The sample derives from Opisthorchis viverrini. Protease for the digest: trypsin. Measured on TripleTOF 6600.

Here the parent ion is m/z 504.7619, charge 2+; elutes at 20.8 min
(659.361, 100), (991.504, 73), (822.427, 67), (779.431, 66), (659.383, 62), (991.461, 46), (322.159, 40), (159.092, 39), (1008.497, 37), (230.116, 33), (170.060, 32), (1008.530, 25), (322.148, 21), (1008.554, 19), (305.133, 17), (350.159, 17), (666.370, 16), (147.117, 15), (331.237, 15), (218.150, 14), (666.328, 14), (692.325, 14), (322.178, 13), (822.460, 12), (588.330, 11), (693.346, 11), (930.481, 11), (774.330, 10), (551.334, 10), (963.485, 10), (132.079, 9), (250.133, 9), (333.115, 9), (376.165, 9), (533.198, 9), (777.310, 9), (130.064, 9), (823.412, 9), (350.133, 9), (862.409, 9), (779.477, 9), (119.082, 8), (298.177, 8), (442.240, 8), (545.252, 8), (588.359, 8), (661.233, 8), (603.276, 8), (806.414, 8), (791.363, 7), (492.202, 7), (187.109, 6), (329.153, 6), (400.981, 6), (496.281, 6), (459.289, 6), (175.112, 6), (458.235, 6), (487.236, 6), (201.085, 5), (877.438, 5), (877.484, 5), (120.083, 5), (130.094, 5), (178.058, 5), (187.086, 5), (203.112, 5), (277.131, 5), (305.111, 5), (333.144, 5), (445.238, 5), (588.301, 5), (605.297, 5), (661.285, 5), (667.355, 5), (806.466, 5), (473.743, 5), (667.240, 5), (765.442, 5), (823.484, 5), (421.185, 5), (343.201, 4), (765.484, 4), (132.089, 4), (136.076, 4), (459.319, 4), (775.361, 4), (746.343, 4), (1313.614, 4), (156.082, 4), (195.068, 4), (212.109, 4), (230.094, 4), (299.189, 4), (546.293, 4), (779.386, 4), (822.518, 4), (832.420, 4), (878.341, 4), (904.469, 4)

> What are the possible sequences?
WYAEQIAK, very high, 99%

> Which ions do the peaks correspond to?
136.08,imm(Y)
159.09,imm(W)
218.15,y(2)
322.16,a(2)
331.24,y(3)
421.19,b(3)
459.29,y(4)
588.33,y(5)
659.38,y(6)
791.36,b(6)
822.43,y(7)
862.41,b(7)